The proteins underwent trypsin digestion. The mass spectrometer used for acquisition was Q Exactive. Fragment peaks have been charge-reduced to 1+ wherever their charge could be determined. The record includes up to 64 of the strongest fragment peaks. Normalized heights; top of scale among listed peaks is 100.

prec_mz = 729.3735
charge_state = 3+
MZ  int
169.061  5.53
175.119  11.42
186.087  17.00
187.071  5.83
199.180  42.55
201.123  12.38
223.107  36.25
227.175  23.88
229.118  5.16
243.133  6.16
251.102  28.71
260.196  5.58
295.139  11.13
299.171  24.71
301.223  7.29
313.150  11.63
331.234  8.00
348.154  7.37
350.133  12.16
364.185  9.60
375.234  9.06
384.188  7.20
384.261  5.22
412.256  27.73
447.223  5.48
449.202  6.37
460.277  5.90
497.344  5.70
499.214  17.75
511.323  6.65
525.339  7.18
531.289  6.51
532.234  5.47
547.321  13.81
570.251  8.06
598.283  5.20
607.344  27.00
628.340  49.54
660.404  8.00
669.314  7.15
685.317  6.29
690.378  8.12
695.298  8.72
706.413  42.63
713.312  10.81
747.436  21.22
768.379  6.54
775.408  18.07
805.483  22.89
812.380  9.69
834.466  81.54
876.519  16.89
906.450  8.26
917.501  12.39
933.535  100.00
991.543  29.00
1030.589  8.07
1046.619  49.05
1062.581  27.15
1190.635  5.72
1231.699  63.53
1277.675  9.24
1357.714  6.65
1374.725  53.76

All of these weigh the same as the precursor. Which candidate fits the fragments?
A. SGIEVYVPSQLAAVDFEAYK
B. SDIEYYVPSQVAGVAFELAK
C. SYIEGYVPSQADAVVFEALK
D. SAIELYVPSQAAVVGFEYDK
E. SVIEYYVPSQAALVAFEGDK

C fits best.

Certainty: very strong, 99%
Fragment ions:
| m/z | ion |
|---|---|
| 1374.725 | y13 |
| 706.413 | y6 |
| 223.107 | a2 |
| 991.543 | y9 |
| 251.102 | b2 |
| 1062.581 | y10 |
| 607.344 | y5 |
| 805.483 | y7 |
| 499.214 | int. PSQAD |
| 876.519 | y8 |
| 350.133 | int. EGY |
| 313.150 | int. PSQ |
| 295.139 | int. PSQ-H2O |
| 713.312 | b6 |
| 812.380 | b7 |
| 364.185 | b3 |
| 1277.675 | y12 |
| 695.298 | b6-H2O |
| 570.251 | int. PSQADA |
| 331.234 | y3 |
| 348.154 | int. FEA |
| 384.188 | int. PSQA |
| 449.202 | int. EGYV |
| 685.317 | a6 |
| 460.277 | y4 |
| 1190.635 | y11 |
| 260.196 | y2 |
| 447.223 | int. YVPS |
| 532.234 | b5-H2O |